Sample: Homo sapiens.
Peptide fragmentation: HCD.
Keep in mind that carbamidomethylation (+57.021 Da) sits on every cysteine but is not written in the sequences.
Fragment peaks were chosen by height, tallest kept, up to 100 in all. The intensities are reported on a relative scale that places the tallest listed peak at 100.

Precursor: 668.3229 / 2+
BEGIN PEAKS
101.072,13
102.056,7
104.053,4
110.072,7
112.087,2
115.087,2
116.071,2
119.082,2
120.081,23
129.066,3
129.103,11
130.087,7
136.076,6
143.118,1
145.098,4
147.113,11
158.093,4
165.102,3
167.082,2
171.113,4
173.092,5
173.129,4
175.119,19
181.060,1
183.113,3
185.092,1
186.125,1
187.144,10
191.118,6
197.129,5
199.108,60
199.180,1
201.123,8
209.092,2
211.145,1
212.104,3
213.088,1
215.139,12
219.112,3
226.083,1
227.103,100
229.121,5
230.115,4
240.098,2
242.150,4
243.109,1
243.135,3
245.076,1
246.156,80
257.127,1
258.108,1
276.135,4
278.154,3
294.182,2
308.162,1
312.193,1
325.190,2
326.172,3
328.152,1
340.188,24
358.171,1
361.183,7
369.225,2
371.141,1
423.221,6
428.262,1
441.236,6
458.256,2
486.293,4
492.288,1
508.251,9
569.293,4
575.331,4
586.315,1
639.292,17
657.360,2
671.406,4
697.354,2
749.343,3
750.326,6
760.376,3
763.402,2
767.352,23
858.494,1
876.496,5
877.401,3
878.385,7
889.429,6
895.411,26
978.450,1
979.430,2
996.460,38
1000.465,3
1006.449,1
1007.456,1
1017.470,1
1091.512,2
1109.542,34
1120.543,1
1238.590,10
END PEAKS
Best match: PELTQQMFDAR (confidence 0.99)
Modified residues: none; Precursor error: +1.8 ppm; Protein: Tubulin beta-6 chain (TUBB6, Q9BUF5); Position in protein: 287-297; Observed mass: 1334.631 Da; Order not shown by the fragments: none
Labelled peaks: 101.072 imm. Q; 102.056 imm. E; 104.053 imm. M; 112.087 imm. R-NH3; 120.081 imm. F; 158.093 y1-NH3; 175.119 y1; 187.144 LT-CO internal; 197.129 LT-H2O internal; 199.108 a2; 209.092 b2-H2O; 212.104 TQ-H2O internal; 215.139 LT internal; 227.103 b2; 230.115 TQ internal; 243.135 EL internal; 246.156 y2; 257.127 QQ internal; 312.193 a3; 340.188 b3; 358.171 TQQ internal; 361.183 y3; 423.221 b4-H2O; 441.236 b4; 508.251 y4; 569.293 b5; 639.292 y5; 697.354 b6; 749.343 y6-H2O; 750.326 y6-NH3; 767.352 y6; 877.401 y7-H2O; 878.385 y7-NH3; 895.411 y7; 978.450 y8-H2O; 979.430 y8-NH3; 996.460 y8; 1109.542 y9; 1238.590 y10